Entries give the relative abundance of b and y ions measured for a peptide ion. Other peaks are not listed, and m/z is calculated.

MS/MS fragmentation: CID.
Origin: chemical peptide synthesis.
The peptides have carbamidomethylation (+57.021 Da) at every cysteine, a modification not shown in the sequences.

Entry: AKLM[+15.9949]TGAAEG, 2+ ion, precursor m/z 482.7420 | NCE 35
200.139 173 [b2]
205.082 88 [y2]
276.119 67 [y3]
281.157 6 [b5²⁺]
309.668 3 [b6²⁺]
313.223 42 [b3]
345.186 18 [b7²⁺]
347.156 39 [y4]
380.705 70 [b8²⁺]
404.178 113 [y5]
445.226 999 [b9²⁺]
447.223 183 [y9²⁺]
460.259 382 [b4]
505.225 158 [y6]
561.307 117 [b5]
618.328 73 [b6]
652.261 80 [y7]
689.365 178 [b7]
760.402 416 [b8]
765.345 240 [y8]
889.445 5 [b9]
893.440 8 [y9]

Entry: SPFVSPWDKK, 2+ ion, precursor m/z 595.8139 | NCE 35
185.092 34 [b2]
275.208 238 [y2]
332.160 308 [b3]
337.187 2 [y5²⁺]
380.703 25 [y6²⁺]
390.235 29 [y3]
430.237 15 [y7²⁺]
431.229 208 [b4]
503.771 609 [y8²⁺]
518.261 118 [b5]
522.761 5 [b9²⁺]
552.298 334 [y9²⁺]
576.314 22 [y4]
615.314 19 [b6]
673.367 364 [y5]
760.399 999 [y6]
801.393 23 [b7]
859.467 410 [y7]
916.420 379 [b8]
1006.536 227 [y8]
1044.515 82 [b9]
1103.588 1 [y9]

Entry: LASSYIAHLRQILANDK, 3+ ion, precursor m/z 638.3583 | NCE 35
185.128 14 [b2]
224.114 4 [y4²⁺]
262.140 8 [y2]
272.160 13 [b3]
337.198 2 [y6²⁺]
359.193 8 [b4]
376.183 7 [y3]
401.227 2 [y7²⁺]
422.222 5 [b8²⁺]
447.220 16 [y4]
479.277 29 [y8²⁺]
522.256 15 [b5]
535.819 52 [y9²⁺]
560.304 27 [y5]
604.349 93 [y10²⁺]
620.844 86 [b11²⁺]
639.867 3 [y11²⁺]
673.388 8 [y6]
677.385 20 [b12²⁺]
696.410 193 [y12²⁺]
706.377 11 [b7]
769.446 17 [b14²⁺]
777.941 173 [y13²⁺]
801.446 22 [y7]
821.457 227 [y14²⁺]
826.468 20 [b15²⁺]
843.436 38 [b8]
864.973 999 [y15²⁺]
883.981 70 [b16²⁺]
900.492 187 [y16²⁺]
956.520 12 [b9]
957.548 9 [y8]
1070.632 1 [y9]
1112.621 4 [b10]
1207.691 1 [y10]
1240.680 1 [b11]
1278.728 1 [y11]
1353.764 2 [b12]

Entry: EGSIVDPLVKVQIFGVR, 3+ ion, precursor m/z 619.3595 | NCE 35
175.119 1 [y1]
187.071 1 [b2]
239.642 2 [y4²⁺]
274.103 9 [b3]
274.187 9 [y2]
296.184 5 [y5²⁺]
331.209 29 [y3]
360.214 6 [y6²⁺]
387.187 10 [b4]
409.748 5 [y7²⁺]
473.795 93 [y8²⁺]
478.277 66 [y4]
486.256 11 [b5]
519.795 3 [b10²⁺]
523.329 32 [y9²⁺]
569.329 5 [b11²⁺]
579.872 13 [y10²⁺]
591.361 51 [y5]
601.283 20 [b6]
628.398 227 [y11²⁺]
633.359 7 [b12²⁺]
685.911 999 [y12²⁺]
689.901 9 [b13²⁺]
698.336 1 [b7]
719.420 42 [y6]
735.446 248 [y13²⁺]
763.435 7 [b14²⁺]
791.946 53 [b15²⁺]
791.988 53 [y14²⁺]
811.420 2 [b8]
818.488 16 [y7]
835.504 38 [y15²⁺]
841.480 3 [b16²⁺]
864.014 8 [y16²⁺]
910.488 7 [b9]
946.583 5 [y8]
1038.583 2 [b10]
1045.652 2 [y9]
1137.651 1 [b11]
1158.736 1 [y10]

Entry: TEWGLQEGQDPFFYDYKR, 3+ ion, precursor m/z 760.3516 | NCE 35
231.098 34 [b2]
233.642 1 [y3²⁺]
291.156 1 [y4²⁺]
303.214 2 [y2]
372.687 12 [y5²⁺]
417.177 26 [b3]
446.222 13 [y6²⁺]
466.277 22 [y3]
474.198 32 [b4]
519.756 2 [y7²⁺]
568.282 187 [y8²⁺]
581.304 16 [y4]
587.282 40 [b5]
625.796 37 [y9²⁺]
689.825 25 [y10²⁺]
715.341 36 [b6]
718.336 247 [y11²⁺]
744.367 26 [y5]
782.857 177 [y12²⁺]
844.384 36 [b7]
846.886 262 [y13²⁺]
891.436 15 [y6]
901.405 6 [b8]
903.428 115 [y14²⁺]
931.939 494 [y15²⁺]
1024.979 999 [y16²⁺]
1029.464 13 [b9]
1038.504 4 [y7]
1089.500 10 [y17²⁺]
1135.557 50 [y8]
1144.491 29 [b10]
1241.543 1 [b11]
1250.584 15 [y9]
1388.612 5 [b12]
1435.664 3 [y11]
1535.680 2 [b13]
1564.707 1 [y12]
1698.743 1 [b14]
1976.834 1 [b16]

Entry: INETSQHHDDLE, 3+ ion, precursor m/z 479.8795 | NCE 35
148.060 91 [y1]
228.134 68 [b2]
261.145 20 [y2]
314.632 1 [y5²⁺]
357.177 23 [b3]
376.171 3 [y3]
383.162 1 [y6²⁺]
405.691 7 [b7²⁺]
447.191 6 [y7²⁺]
458.225 21 [b4]
474.220 7 [b8²⁺]
490.707 15 [y8²⁺]
491.198 2 [y4]
531.734 37 [b9²⁺]
541.231 82 [y9²⁺]
545.257 6 [b5]
589.247 266 [b10²⁺]
605.752 531 [y10²⁺]
628.257 24 [y5]
645.789 999 [b11²⁺]
662.774 815 [y11²⁺]
765.316 3 [y6]
810.374 1 [b7]
893.375 2 [y7]
947.433 1 [b8]
980.407 3 [y8]
1081.454 1 [y9]
1177.487 1 [b10]